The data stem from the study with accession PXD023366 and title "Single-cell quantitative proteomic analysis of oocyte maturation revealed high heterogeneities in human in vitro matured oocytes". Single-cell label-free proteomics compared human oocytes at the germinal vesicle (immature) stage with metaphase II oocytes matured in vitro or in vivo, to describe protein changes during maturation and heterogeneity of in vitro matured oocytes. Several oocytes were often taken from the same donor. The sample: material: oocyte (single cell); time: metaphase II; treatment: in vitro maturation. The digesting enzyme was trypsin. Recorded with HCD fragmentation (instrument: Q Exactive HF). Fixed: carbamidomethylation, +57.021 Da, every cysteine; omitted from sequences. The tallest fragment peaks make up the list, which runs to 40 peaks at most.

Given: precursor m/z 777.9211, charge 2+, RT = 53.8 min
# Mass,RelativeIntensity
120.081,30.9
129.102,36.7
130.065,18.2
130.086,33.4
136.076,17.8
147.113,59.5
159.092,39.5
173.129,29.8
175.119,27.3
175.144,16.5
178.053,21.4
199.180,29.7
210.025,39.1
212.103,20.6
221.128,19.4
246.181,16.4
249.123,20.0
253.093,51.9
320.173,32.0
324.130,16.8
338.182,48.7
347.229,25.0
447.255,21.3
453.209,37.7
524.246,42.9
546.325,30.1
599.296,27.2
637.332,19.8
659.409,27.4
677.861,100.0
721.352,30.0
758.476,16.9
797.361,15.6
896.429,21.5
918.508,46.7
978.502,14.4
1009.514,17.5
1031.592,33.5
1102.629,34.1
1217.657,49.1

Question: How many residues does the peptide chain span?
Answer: Number of residues: 14.

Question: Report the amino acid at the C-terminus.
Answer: K (lysine).

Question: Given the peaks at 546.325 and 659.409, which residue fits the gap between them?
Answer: The step is 113.084; leucine or isoleucine (L/I) has residue mass 113.084 and matches it.

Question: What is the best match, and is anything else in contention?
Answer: SLHDALCVLAQTVK, probability 99%

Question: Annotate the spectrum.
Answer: y1+ (147.113); y2+ (246.181); y3+ (347.229); y5+ (546.325); y6+ (659.409); y7+ (758.476); y8+ (918.508); y9+ (1031.592); y10+ (1102.629); y11+ (1217.657); y12++ (677.861); b3+ (338.182); b4+ (453.209); b5+ (524.246); b6+ (637.332); b7+ (797.361); b8+ (896.429); b9+ (1009.514); y1-H2O+ (129.102); y1-NH3+ (130.086); b3-H2O+ (320.173); a2+ (173.129); internal HD (253.093); internal HDA (324.130)

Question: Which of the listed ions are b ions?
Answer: b3, b4, b5, b6, b7, b8 and b9.

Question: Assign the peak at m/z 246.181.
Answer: The ion y2+ accounts for m/z 246.181: the last 2 residues (VK), charge 1+.